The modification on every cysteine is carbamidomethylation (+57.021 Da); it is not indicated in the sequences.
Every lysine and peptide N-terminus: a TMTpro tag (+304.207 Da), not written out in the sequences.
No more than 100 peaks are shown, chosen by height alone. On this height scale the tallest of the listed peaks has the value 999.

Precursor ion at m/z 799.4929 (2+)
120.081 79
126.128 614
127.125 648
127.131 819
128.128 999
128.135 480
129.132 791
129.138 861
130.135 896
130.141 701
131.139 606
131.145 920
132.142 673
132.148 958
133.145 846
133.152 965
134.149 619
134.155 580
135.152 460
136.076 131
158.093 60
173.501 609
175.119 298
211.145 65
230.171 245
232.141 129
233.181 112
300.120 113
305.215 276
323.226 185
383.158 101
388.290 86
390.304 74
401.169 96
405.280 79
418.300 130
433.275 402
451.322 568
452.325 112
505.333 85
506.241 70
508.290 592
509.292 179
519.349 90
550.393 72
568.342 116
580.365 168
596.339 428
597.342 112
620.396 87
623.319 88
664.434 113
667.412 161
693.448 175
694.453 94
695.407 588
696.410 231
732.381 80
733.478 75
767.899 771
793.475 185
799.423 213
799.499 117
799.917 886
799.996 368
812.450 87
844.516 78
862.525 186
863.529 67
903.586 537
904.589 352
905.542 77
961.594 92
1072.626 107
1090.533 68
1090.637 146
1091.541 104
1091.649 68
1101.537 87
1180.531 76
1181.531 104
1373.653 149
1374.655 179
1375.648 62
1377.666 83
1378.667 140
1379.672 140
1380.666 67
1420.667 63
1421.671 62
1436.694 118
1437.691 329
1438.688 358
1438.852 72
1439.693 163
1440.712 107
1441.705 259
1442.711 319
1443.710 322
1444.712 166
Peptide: QYVPIIEK [99%]
Chemical formula: C63[13C]14H126N12[15N]4O19
Calculated mass: 1596.9736 Da
Precursor error: -1.5 ppm
Explained intensity: 63%
Protein match: Lanosterol 14-alpha demethylase (Cyp51a1, Q8K0C4)
Protein positions: 170-177
Measured neutral mass: 1596.971 Da
Marked peaks: 451.322 y1; 580.365 y2; 693.448 y3; 903.586 y5; 433.275 b1; 596.339 b2; 695.407 b3; 905.542 b5; 405.280 a1; 568.342 a2; 667.412 a3; 799.499 parent^2+; 136.076 imm. Y; 305.215 whole tag; 126.128 reporter; 127.125 reporter; 127.131 reporter; 128.128 reporter; 128.135 reporter; 129.132 reporter; 129.138 reporter; 130.135 reporter; 130.141 reporter; 131.139 reporter; 131.145 reporter; 132.142 reporter; 132.148 reporter; 133.145 reporter; 133.152 reporter; 134.149 reporter; 134.155 reporter; 135.152 reporter; 452.325 y1 13C; 597.342 b2 13C; 694.453 y3 13C; 696.410 b3 13C; 904.589 y5 13C
Apparently also in the isolation window: TITLEVEPSDTIENVK (3+), giving 519.349 b2; 550.393 y2; 620.396 b3; 664.434 y3; 733.478 b4; 793.475 y4; 862.525 b5; 961.594 b6; 1090.637 b7

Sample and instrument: The sample is from Mus musculus. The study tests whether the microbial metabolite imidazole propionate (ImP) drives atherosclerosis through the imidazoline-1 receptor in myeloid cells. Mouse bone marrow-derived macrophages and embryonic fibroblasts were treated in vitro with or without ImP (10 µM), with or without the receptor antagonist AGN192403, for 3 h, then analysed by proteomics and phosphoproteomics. The protease here was trypsin. Spectra from Orbitrap Fusion, fragmentation method HCD.